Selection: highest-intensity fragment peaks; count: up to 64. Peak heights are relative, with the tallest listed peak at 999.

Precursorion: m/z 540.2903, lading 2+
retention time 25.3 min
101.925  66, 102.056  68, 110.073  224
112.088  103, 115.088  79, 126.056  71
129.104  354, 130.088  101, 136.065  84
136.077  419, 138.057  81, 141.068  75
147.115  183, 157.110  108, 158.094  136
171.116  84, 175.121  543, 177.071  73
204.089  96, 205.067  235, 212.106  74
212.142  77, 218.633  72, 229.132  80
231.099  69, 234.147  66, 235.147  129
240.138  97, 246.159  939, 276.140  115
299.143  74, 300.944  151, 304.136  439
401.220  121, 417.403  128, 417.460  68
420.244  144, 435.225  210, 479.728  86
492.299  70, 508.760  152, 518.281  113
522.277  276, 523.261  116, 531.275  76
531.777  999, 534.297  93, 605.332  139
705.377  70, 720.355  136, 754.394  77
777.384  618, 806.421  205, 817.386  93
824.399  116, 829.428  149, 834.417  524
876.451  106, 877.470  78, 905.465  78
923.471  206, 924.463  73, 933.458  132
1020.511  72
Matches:
- RVFSTNEAR, 95%
Explained intensity: 38%
Backbone bonds with an ion: 5 of 8
Measured neutral mass: 1078.566 Da
Fragment ions: y(1) (175.121), y(2) (246.159), y(7) (824.399), y(8) (923.471), b(6) (705.377), b(7) (834.417), b(8) (905.465), y(1)-H2O (157.110), y(1)-NH3 (158.094), y(2)-NH3 (229.132), b(7)-NH3 (817.386), a(7) (806.421), precursor-NH3 2+ (531.777), immonium E (102.056), immonium R-NH3 (112.088)

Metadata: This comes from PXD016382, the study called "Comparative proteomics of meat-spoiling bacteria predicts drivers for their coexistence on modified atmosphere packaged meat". Sample details: material: bacterial cells; medium: meat simulation medium; time: exponential growth phase. The peptides result from digestion with trypsin. Mass spectrometer: Q Exactive HF-X. Fragmentation method: HCD.